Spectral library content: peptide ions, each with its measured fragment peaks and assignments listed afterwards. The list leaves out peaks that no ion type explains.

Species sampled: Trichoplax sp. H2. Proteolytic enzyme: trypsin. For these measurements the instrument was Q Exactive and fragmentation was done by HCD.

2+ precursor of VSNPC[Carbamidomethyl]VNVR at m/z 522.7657
87.056 <81.3> = imm(N)
133.044 <2.5> = imm(C(cam))
158.093 <4.5> = y1-NH3
159.113 <15.3> = a2
169.097 <3.5> = b2-H2O
175.119 <40.6> = y1
187.108 <18.4> = b2
283.140 <5.4> = b3-H2O
299.134 <2.9> = internal SNP
301.148 <3.4> = b3
372.694 <78.1> = y6^2
388.227 <4.3> = y3
429.716 <3.8> = y7^2
487.299 <17.0> = y4
647.328 <15.1> = y5
744.381 <100.0> = y6
858.424 <5.7> = y7
945.451 <3.8> = y8
Estimated probability: 99%

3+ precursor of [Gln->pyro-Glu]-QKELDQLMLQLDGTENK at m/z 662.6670
101.071 <48.2> = imm(Q)
101.107 <7.9> = imm(K)
102.055 <16.6> = imm(E)
104.053 <76.1> = imm(M)
129.102 <100.0> = y1-H2O
130.086 <10.9> = y1-NH3
147.113 <40.3> = y1
229.119 <8.2> = internal LD
242.149 <36.6> = internal QL
244.130 <9.8> = y2-NH3
261.156 <38.1> = y2
357.175 <27.3> = internal LDQ
419.719 <11.5> = b7^2
464.251 <8.8> = b4-H2O
482.263 <11.1> = b4
548.266 <54.0> = y5
597.287 <11.1> = b5
725.342 <10.2> = b6
776.384 <72.2> = y7
820.422 <9.8> = b7-H2O
838.426 <45.8> = b7
886.432 <8.8> = y8-H2O
887.408 <29.4> = y8-NH3
969.469 <34.1> = b8
Estimated probability: 99%

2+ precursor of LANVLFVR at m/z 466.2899
72.081 <26.8> = imm(V)
86.097 <100.0> = imm(L/I)
87.056 <7.7> = imm(N)
120.081 <13.1> = imm(F)
157.133 <24.3> = a2
175.119 <7.2> = y1
185.128 <8.9> = b2
274.184 <2.0> = y2
299.171 <3.5> = b3
421.255 <7.2> = y3
534.341 <14.8> = y4
633.403 <2.7> = y5
747.444 <7.2> = y6
Estimated probability: 99%

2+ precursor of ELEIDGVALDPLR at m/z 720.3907
102.055 <33.4> = a1
175.119 <29.7> = y1
215.138 <79.9> = a2
225.122 <34.1> = b2-H2O
229.117 <10.5> = internal ID
243.133 <55.4> = b2
354.166 <24.1> = b3-H2O
372.175 <30.0> = b3
385.254 <100.0> = y3
500.283 <11.7> = y4
613.362 <24.7> = y5
684.401 <79.2> = y6
840.488 <51.1> = y8
955.523 <62.0> = y9
1068.584 <33.2> = y10
1197.632 <12.3> = y11
Estimated probability: 99%